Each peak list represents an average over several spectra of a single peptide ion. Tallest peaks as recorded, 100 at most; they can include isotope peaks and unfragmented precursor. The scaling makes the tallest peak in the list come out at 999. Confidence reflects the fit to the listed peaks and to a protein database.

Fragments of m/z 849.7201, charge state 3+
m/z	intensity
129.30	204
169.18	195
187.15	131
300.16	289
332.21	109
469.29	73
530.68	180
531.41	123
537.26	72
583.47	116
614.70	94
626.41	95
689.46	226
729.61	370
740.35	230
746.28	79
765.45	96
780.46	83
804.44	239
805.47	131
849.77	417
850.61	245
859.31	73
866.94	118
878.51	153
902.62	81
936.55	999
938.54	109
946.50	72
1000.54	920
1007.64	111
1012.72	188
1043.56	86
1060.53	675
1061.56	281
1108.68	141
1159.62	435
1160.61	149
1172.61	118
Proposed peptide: RPDGGVFTDDVSETAPVDGYFM[Oxidation]R (0.90)
Chemical formula: C110H163N29O39S | Matched intensity: 40% | Cleavages seen: 8 of 22
Ion assignments:
mz,ion
469.29,y3
530.68,b10^2
689.46,y5
765.45,b15-18^2
804.44,y6
805.47,y6 iso1
859.31,y15^2
1000.54,y8
1043.56,b10-17
1060.53,b10
1159.62,b11
1160.61,b11 iso1
1172.61,y10

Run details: The material is from Zea mays. Which fragmentation method? HCD. MS2 resolution: low (0.5 m/z tolerance).